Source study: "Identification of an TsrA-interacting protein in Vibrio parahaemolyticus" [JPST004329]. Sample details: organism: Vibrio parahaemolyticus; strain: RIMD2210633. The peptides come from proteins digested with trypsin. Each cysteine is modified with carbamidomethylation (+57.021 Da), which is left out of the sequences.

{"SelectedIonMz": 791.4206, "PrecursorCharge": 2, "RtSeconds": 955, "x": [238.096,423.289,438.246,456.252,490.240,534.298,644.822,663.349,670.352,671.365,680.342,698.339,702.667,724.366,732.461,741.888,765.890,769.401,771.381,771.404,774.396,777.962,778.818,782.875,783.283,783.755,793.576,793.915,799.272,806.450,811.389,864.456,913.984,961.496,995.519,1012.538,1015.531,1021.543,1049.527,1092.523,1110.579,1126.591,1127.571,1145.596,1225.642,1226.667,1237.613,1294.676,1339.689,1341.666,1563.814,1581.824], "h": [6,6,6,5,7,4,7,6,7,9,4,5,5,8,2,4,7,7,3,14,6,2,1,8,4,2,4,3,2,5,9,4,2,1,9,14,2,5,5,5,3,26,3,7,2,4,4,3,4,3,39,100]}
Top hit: EINVNQLTHLMNR - 0.99
Modified residues: none | Elemental formula: C66H112N22O21S | Calculated monoisotopic mass: 1580.8093 Da | Share of listed intensity explained: 50% | Precursor neutral mass: 1580.827 Da | Stretches of unproven order: E1-I2, L10-R13
Annotated peaks: b4 at 456.252; y5 at 670.352; b6-18 at 680.342; b6 at 698.339; y6 at 771.404; y8-17 at 995.519; y8 at 1012.538; a9 at 1021.543; b9 at 1049.527; y9 at 1126.591; b10-17 at 1145.596; y10 at 1225.642; y11 at 1339.689; precursor at 1581.824